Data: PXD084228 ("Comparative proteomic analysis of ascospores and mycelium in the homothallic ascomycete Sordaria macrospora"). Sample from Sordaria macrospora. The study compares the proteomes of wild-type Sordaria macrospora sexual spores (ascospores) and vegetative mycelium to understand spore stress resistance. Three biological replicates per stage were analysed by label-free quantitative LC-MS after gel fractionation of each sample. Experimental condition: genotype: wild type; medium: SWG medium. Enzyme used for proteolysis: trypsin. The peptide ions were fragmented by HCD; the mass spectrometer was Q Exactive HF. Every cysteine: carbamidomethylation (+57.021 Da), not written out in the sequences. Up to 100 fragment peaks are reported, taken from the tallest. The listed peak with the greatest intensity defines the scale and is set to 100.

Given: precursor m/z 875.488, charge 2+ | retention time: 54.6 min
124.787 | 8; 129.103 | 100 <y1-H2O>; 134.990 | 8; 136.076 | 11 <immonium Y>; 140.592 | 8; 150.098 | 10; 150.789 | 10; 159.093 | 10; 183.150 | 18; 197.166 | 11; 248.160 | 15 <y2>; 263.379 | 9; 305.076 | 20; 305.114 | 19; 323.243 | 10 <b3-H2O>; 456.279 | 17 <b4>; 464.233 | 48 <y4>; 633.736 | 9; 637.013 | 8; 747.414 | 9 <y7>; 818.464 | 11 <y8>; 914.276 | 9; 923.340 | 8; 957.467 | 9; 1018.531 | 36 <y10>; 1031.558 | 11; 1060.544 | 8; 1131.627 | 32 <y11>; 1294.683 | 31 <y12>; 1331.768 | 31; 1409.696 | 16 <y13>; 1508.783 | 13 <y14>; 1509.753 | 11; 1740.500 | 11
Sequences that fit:
* KIVDYLAEAGLISETK, 99%
Modified residues: none | Calculated monoisotopic mass: 1748.9560 Da | Bonds covered: 9 of 15 | Taxon: Sordaria macrospora | Measured neutral mass: 1748.961 Da | Order not fixed by the main ion series: K1-I2, A7-E8, G10-I12, S13-E14, T15-K16